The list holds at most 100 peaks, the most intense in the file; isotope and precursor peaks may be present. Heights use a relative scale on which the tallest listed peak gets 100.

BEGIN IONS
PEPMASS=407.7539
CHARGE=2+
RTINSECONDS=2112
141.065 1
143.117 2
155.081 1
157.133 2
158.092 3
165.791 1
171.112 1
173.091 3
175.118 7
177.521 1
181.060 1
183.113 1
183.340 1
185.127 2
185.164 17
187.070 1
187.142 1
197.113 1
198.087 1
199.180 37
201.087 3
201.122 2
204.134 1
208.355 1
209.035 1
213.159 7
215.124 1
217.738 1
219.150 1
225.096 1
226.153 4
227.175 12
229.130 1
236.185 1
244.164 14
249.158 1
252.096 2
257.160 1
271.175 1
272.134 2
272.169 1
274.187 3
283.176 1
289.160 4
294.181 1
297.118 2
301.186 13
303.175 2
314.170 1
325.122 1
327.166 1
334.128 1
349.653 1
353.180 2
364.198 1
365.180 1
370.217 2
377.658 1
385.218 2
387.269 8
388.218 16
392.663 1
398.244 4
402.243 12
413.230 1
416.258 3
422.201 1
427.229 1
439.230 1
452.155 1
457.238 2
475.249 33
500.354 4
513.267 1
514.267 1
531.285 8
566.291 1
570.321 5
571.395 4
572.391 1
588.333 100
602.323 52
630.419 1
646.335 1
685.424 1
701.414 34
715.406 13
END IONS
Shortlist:
  LLISSGPK | 99%
PTMs: none
Elemental formula: C37H67N9O11
Theoretical neutral mass: 813.4960 Da
Error: -3.4 ppm
Backbone bonds with an ion: 6 of 7
Assignments:
  588.333 y(6)
  199.180 a(2)
  701.414 y(7)
  475.249 y(5)
  388.218 y(4)
  244.164 y(2)
  301.186 y(3)
  227.175 b(2)
  570.321 y(6)-H2O
  226.153 y(2)-H2O
  457.238 y(5)-H2O
  201.122 internal IS
  155.081 internal GP
  283.176 y(3)-H2O
  183.113 internal IS-H2O

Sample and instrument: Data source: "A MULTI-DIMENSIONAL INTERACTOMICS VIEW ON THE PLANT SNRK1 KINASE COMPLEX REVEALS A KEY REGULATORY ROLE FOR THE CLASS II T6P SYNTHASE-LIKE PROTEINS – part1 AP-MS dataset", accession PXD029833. Organism(s): Arabidopsis thaliana. Proteins were digested with trypsin.